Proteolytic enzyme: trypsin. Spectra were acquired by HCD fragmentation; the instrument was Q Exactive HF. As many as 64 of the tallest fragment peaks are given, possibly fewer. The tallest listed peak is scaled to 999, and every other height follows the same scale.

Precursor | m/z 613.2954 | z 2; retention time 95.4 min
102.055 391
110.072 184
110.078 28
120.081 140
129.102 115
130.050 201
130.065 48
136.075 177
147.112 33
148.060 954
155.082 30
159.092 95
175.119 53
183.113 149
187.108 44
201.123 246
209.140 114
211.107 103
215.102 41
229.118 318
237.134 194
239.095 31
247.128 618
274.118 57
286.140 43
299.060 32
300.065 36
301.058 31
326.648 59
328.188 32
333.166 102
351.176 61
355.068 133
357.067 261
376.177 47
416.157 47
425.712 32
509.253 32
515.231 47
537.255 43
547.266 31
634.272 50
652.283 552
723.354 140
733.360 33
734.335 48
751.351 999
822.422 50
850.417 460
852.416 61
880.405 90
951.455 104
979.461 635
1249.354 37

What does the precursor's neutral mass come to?
1224.576 Da, obtained as 2 × (m/z − 1.00728).

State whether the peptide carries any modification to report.
Nope.

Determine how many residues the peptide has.
A total of 10 residues.

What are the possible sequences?
HVNWDVVEVE 0.99

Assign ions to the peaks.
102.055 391 immonium E
110.072 184 immonium H
110.078 28 ?
120.081 140 ?
129.102 115 ?
130.050 201 y1-18
130.065 48 ?
136.075 177 ?
147.112 33 ?
148.060 954 y1
155.082 30 ?
159.092 95 immonium W
175.119 53 ?
183.113 149 ?
187.108 44 int DV-28
201.123 246 ?
209.140 114 a2
211.107 103 ?
215.102 41 int DV
229.118 318 y2-18
237.134 194 b2
239.095 31 ?
247.128 618 y2
274.118 57 ?
286.140 43 ?
299.060 32 ?
300.065 36 ?
301.058 31 ?
326.648 59 b5(2+)
328.188 32 int VVE
333.166 102 b3-18
351.176 61 b3
355.068 133 ?
357.067 261 ?
376.177 47 ?
416.157 47 int NWD
425.712 32 b7(2+)
509.253 32 ?
515.231 47 ?
537.255 43 b4
547.266 31 ?
634.272 50 b5-18
652.283 552 b5
723.354 140 a6
733.360 33 ?
734.335 48 ?
751.351 999 b6
822.422 50 a7
850.417 460 b7
852.416 61 ?
880.405 90 ?
951.455 104 ?
979.461 635 b8
1249.354 37 ?

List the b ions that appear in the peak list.
b2, b3, b4, b5, b6, b7 and b8.